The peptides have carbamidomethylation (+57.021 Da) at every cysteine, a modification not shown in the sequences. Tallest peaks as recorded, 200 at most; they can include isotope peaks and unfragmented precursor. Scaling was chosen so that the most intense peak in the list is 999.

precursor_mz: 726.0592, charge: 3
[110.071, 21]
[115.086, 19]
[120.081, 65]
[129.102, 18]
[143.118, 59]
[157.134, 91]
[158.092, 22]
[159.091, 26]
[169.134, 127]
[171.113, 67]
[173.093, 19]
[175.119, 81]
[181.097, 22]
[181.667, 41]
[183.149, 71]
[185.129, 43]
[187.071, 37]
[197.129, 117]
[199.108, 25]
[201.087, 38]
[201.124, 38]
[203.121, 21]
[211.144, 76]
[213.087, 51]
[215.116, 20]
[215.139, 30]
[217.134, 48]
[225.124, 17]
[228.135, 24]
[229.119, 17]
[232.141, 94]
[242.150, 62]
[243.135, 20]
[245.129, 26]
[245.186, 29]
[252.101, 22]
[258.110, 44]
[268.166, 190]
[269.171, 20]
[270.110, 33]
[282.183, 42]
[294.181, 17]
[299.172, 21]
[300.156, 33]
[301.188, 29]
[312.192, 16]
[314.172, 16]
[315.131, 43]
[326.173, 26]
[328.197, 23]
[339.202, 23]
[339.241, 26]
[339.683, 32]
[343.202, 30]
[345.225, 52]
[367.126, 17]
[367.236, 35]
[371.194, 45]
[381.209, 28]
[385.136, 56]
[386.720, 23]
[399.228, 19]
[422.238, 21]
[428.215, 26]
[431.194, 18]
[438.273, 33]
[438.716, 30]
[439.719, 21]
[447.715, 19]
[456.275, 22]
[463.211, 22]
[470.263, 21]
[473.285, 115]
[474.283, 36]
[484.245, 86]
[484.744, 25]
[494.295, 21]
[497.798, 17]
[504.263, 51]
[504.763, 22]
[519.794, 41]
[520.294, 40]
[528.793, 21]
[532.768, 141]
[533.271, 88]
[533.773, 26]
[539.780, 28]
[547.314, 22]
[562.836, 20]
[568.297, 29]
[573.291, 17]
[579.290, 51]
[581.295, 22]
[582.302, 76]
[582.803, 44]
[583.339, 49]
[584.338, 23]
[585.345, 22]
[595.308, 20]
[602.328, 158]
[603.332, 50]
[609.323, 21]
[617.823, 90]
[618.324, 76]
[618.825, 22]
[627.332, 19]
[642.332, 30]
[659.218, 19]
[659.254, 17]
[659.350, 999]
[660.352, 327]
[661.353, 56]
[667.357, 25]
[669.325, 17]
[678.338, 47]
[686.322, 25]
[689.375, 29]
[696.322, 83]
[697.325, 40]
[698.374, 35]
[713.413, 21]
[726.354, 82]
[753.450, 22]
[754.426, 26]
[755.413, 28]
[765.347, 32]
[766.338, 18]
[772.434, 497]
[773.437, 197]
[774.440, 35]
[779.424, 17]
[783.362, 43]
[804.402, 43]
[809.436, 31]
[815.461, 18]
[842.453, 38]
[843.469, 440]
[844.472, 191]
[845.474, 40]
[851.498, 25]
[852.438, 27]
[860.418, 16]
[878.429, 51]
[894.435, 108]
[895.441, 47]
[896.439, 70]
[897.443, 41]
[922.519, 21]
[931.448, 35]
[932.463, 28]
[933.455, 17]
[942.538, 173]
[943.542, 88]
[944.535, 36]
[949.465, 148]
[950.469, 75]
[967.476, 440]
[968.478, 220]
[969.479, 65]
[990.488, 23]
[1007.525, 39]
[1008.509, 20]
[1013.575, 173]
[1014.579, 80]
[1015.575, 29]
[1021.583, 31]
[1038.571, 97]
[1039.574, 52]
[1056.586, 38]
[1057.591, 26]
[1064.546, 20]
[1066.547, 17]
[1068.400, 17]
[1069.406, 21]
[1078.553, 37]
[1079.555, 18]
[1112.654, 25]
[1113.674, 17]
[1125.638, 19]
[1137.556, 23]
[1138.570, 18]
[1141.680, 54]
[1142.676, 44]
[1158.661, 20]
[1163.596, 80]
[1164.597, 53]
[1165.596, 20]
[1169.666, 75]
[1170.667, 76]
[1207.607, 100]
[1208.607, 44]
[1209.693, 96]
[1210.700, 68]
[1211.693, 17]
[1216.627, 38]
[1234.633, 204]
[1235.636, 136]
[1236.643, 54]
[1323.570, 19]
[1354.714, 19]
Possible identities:
  DGPDPTLSLAPVAVALGEQLGR | confident
Monoisotopic mass: 2175.1535 Da | Error: +1.0 ppm | Bonds covered: 16 of 21 | From protein: Phosphoglycerate kinase (pgk, P9WID1) | Taxon: Mycobacterium tuberculosis | Neutral mass: 2175.156 Da | Order not shown by the fragments: D1-P3, P5-L7, S8-L9
Explained peaks: 175.119 y1 | 232.141 y2 | 345.225 y3 | 473.285 y4 | 602.328 y5 | 659.350 y6 | 772.434 y7 | 386.720 y7++ | 843.469 y8 | 422.238 y8++ | 942.538 y9 | 1013.575 y10 | 1112.654 y11 | 1209.693 y12 | 270.110 b3 | 385.136 b4 | 696.322 b7 | 896.439 b9 | 967.476 b10 | 1163.596 b12 | 1234.633 b13 | 158.092 y1-NH3 | 215.116 y2-NH3 | 328.197 y3-NH3 | 754.426 y7-H2O | 755.413 y7-NH3 | 252.101 b3-H2O | 367.126 b4-H2O | 765.347 b8-H2O | 878.429 b9-H2O | 949.465 b10-H2O | 1216.627 b13-H2O | 143.118 int VA-CO | 157.134 int LA-CO | 169.134 int PV-CO | 171.113 int VA | 181.097 int PT-H2O | 185.129 int LA | 187.071 int GE | 197.129 int PV | 199.108 int PT | 201.124 int LS | 213.087 int PD | 215.139 int TL | 242.150 int QL | 258.110 int EQ | 268.166 int APV | 282.183 int LAP | 294.181 int PTL-H2O | 299.172 int QLG | 300.156 int LGE | 312.192 int PTL | 315.131 int GEQ | 339.202 int APVA | 367.236 int PVAV | 371.194 int EQL | 399.228 int PTLS | 428.215 int LGEQ | 438.273 int PVAVA | 269.171 int APV 13C | 603.332 y5 13C | 660.352 y6 13C | 661.353 y6 13C2 | 697.325 b7 13C | 773.437 y7 13C | 774.440 y7 13C2 | 844.472 y8 13C | 845.474 y8 13C2 | 897.443 b9 13C | 943.542 y9 13C | 950.469 b10-H2O 13C | 968.478 b10 13C | 969.479 b10 13C2 | 1014.579 y10 13C | 1015.575 y10 13C2 | 1164.597 b12 13C | 1165.596 b12 13C2 | 1210.700 y12 13C | 1235.636 b13 13C | 1236.643 b13 13C2
Further peaks fit a co-eluting peptide: HGADVVVTDLAELL (2+), giving 245.186 y2 | 579.290 b6 | 894.435 b9 | 1007.525 b10 | 1078.553 b11 | 1207.607 b12

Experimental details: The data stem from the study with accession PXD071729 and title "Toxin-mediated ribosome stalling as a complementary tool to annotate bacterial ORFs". The sample was obtained from Mycobacterium tuberculosis H37Rv. The peptides result from digestion with trypsin. The instrument used was Orbitrap Eclipse.